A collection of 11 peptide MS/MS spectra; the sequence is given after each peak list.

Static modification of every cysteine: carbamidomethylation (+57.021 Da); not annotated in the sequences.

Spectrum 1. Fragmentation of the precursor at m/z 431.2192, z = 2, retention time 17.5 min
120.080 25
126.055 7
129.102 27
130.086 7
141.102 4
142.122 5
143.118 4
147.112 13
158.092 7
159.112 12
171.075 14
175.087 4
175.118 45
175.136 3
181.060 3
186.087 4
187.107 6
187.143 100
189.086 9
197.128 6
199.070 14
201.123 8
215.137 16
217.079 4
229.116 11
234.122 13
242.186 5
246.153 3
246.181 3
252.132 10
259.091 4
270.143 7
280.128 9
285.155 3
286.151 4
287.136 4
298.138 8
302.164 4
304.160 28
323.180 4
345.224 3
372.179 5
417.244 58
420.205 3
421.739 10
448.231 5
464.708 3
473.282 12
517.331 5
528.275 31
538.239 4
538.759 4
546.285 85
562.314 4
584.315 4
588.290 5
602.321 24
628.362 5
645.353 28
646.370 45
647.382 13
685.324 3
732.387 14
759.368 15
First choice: ESVELER
Match confidence: confident
Chemical formula: C35H60N10O15
Fragment matches: [(546.285, "y4"), (417.244, "y3"), (175.118, "y1"), (528.275, "y4-18"), (645.353, "y5"), (304.160, "y2"), (199.070, "b2-18"), (732.387, "y6"), (159.112, "internal SV-28"), (229.116, "internal VE"), (189.086, "a2"), (298.138, "b3-18"), (201.123, "internal VE-28"), (158.092, "y1-17"), (187.107, "internal SV"), (217.079, "b2"), (286.151, "y2-18"), (323.180, "y5^2"), (287.136, "y2-17")]

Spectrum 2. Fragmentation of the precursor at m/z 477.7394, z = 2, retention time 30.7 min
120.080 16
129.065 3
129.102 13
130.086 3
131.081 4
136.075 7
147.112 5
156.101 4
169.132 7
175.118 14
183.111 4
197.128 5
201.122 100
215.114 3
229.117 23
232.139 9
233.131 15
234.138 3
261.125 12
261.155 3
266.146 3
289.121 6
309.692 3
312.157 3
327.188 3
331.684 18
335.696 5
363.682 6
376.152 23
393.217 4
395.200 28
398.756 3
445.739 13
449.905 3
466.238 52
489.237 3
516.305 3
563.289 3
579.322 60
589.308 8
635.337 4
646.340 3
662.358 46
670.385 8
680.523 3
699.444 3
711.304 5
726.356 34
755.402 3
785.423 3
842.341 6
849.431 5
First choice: DIM[Oxidation]LAYGR
Match confidence: confident
Chemical formula: C41H67N11O13S
Fragment matches: [(201.122, "a2"), (579.322, "y5"), (466.238, "y4"), (662.358, "y6-64"), (726.356, "y6"), (395.200, "y3"), (376.152, "b3"), (229.117, "b2"), (331.684, "y6-64^2"), (233.131, "internal IM[Oxidation]-28"), (175.118, "y1"), (445.739, "p-64^2"), (261.125, "internal IM[Oxidation]"), (232.139, "y2"), (136.075, "Imm-Y"), (363.682, "y6^2"), (489.237, "b4"), (215.114, "y2-17")]

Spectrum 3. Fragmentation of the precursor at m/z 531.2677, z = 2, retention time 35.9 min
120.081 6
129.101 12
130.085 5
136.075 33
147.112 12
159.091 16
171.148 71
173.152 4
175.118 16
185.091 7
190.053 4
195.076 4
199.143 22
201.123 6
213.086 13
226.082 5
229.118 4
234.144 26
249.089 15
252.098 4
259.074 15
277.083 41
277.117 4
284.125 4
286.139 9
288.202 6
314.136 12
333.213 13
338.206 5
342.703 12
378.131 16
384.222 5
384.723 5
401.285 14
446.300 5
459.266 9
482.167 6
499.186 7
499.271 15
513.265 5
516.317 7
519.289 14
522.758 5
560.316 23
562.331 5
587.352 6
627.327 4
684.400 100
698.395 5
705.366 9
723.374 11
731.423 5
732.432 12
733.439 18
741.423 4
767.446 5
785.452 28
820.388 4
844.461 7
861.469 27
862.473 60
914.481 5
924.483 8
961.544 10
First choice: M[Oxidation]ETPADLLR
Match confidence: confident
Chemical formula: C44H76N12O16S
Fragment matches: [(684.400, "y6"), (277.083, "b2"), (785.452, "y7"), (175.118, "y1"), (378.131, "b3"), (499.271, "p-64^2"), (259.074, "b2-18"), (249.089, "a2"), (401.285, "y3"), (213.086, "b2-64"), (314.136, "b3-64"), (342.703, "y6^2"), (516.317, "y4"), (288.202, "y2"), (587.352, "y5"), (522.758, "p-17^2"), (914.481, "y8"), (767.446, "y7-18"), (384.723, "y7-17^2"), (384.222, "y7-18^2"), (284.125, "internal PAD")]

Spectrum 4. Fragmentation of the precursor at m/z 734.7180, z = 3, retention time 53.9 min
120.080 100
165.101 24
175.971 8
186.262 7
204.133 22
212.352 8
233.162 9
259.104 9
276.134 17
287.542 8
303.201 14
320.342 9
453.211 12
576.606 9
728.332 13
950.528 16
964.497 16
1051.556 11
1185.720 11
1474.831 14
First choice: FQDTVHPLNVTLEELYVGK
Match confidence: probable
Chemical formula: C101H156N24O31
Fragment matches: [(120.080, "Imm-F"), (204.133, "y2"), (276.134, "b2"), (950.528, "y8"), (1474.831, "y13"), (303.201, "y3"), (728.332, "b6"), (1051.556, "y9"), (259.104, "b2-17")]

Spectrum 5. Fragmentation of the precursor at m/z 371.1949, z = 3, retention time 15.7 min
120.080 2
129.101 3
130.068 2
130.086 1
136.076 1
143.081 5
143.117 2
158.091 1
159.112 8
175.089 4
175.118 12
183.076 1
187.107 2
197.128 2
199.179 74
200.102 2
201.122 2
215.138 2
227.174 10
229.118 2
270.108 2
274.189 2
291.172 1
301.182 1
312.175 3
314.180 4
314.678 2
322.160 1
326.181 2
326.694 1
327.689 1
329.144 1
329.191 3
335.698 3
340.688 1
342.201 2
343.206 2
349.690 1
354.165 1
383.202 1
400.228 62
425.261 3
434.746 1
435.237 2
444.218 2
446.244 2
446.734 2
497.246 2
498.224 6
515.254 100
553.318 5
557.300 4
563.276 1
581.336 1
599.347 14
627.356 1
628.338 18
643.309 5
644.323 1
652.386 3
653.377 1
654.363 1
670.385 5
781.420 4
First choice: MAQEVQIHR
Match confidence: probable
Chemical formula: C46H78N16O14S
Fragment matches: [(175.118, "y1"), (553.318, "y4"), (781.420, "y6"), (175.089, "a2"), (652.386, "y5"), (312.175, "y2"), (425.261, "y3"), (446.734, "y7-17^2"), (446.244, "y7-18^2"), (326.694, "y5^2"), (158.091, "y1-17")]

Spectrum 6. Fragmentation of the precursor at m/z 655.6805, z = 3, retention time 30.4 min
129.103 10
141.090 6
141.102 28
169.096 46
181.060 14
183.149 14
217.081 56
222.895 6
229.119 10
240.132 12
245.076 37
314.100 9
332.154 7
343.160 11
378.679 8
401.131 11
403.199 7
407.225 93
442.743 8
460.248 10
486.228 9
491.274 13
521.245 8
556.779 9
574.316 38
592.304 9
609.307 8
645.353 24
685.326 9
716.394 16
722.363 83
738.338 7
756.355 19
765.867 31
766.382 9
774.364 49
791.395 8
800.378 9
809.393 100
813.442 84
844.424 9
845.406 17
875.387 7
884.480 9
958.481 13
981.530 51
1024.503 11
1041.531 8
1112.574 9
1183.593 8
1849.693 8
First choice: VESTQASAPIPAPAAPTTQK
Match confidence: probable
Chemical formula: C85H141N23O30
Fragment matches: [(407.225, "y8^2"), (813.442, "y8"), (981.530, "y10"), (774.364, "b8"), (574.316, "y5"), (645.353, "y6"), (756.355, "b8-18"), (716.394, "y7"), (491.274, "y10^2"), (240.132, "internal APA"), (229.119, "b2"), (129.103, "y1-18"), (884.480, "y9"), (442.743, "y9^2")]

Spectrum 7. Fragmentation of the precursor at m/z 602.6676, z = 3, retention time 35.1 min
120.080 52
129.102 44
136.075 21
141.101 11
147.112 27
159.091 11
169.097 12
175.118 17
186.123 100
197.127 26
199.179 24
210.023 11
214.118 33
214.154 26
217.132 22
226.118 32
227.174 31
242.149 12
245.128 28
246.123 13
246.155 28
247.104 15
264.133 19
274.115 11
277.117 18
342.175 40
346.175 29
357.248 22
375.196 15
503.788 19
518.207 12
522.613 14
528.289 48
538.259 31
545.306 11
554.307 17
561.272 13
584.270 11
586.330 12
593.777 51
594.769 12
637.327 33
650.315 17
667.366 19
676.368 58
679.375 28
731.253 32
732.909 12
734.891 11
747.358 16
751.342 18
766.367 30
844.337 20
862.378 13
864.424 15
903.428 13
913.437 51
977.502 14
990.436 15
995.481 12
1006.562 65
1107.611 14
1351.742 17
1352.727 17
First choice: NVQLPFTPADTHKPIK
Match confidence: probable
Chemical formula: C83H132N22O23
Fragment matches: [(186.123, "a2"), (1006.562, "y9"), (676.368, "y12^2"), (120.080, "Imm-F"), (129.102, "y1-18"), (342.175, "b3"), (214.118, "b2"), (346.175, "internal PFT"), (147.112, "y1"), (357.248, "y3"), (503.788, "y9^2"), (667.366, "y12-18^2"), (554.307, "y10^2"), (1107.611, "y10"), (732.909, "y13^2"), (545.306, "y10-18^2")]

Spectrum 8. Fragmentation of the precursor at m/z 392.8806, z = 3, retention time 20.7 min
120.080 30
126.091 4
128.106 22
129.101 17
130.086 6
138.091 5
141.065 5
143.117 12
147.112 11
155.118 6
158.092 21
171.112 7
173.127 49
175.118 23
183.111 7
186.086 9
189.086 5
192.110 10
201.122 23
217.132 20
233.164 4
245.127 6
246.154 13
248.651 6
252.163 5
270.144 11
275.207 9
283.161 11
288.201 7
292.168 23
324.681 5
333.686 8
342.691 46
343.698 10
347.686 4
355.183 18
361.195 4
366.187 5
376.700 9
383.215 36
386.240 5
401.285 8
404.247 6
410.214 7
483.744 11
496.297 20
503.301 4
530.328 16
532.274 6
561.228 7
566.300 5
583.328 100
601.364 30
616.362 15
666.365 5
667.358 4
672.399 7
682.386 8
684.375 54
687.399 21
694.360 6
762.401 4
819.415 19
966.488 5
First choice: IPFGGSDVEKK
Match confidence: probable
Chemical formula: C53H85N13O17
Fragment matches: [(120.080, "Imm-F"), (819.415, "y8"), (355.183, "y10^3"), (129.101, "y1-18"), (147.112, "y1"), (483.744, "y9^2"), (275.207, "y2"), (410.214, "y8^2"), (532.274, "y10^2"), (404.247, "y3"), (130.086, "y1-17"), (966.488, "y9"), (252.163, "y4^2"), (386.240, "y3-18"), (762.401, "y7")]

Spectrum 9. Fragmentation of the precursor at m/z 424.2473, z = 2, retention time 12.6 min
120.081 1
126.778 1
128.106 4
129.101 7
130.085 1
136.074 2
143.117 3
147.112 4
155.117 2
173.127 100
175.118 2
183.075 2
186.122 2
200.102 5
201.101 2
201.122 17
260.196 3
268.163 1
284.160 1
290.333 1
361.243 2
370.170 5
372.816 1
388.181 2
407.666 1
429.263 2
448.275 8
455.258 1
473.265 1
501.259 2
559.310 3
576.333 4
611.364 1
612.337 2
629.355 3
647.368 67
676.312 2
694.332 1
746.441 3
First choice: TVAQSTLK
Match confidence: confident
Chemical formula: C36H66N10O13
Fragment matches: [(173.127, "a2"), (647.368, "y6"), (201.122, "b2"), (448.275, "y4"), (129.101, "y1-18"), (200.102, "internal AQ"), (576.333, "y5"), (147.112, "y1"), (746.441, "y7"), (260.196, "y2"), (559.310, "y5-17"), (629.355, "y6-18"), (361.243, "y3"), (388.181, "internal AQST"), (130.085, "y1-17")]

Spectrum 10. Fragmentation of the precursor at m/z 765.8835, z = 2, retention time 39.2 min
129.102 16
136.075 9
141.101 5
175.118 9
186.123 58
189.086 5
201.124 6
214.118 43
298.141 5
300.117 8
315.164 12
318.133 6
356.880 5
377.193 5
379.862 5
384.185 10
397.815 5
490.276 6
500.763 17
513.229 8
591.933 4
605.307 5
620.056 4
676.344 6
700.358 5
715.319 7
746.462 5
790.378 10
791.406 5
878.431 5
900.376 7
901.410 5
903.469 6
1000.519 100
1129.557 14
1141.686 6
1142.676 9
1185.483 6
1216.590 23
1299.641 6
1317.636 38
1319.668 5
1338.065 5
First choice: NVTSEPLNADLMAR
Match confidence: confident
Chemical formula: C63H107N19O23S
Fragment matches: [(1000.519, "y9"), (186.123, "a2"), (214.118, "b2"), (1317.636, "y12"), (1216.590, "y11"), (500.763, "y9^2"), (1129.557, "y10"), (315.164, "b3"), (384.185, "b4-18"), (790.378, "y7"), (175.118, "y1"), (513.229, "b5-18"), (490.276, "y4"), (676.344, "y6"), (1299.641, "y12-18"), (903.469, "y8"), (201.124, "internal VT"), (377.193, "y3"), (189.086, "internal TS"), (298.141, "b3-17"), (605.307, "y5")]

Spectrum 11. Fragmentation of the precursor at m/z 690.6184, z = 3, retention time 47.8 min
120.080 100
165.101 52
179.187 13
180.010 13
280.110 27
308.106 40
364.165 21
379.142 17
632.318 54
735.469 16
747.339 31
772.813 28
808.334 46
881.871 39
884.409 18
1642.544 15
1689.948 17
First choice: FCFACAQDWHDPLSCR
Match confidence: probable
Chemical formula: C89H124N26O26S3
Fragment matches: [(120.080, "Imm-F"), (632.318, "y5"), (808.334, "y13^2"), (308.106, "b2"), (881.871, "y14^2"), (747.339, "y6"), (772.813, "y12^2"), (280.110, "a2"), (884.409, "y7"), (379.142, "internal CFA")]

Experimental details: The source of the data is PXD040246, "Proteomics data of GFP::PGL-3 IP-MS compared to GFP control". The biological source of the sample is Caenorhabditis elegans. The sample: material: embryos; treatment: heat stress (26 °C); extract: GFP-Trap immunoprecipitation. Digestion of the proteins employed trypsin. Spectra were acquired by HCD fragmentation; the instrument was Orbitrap Exploris 480.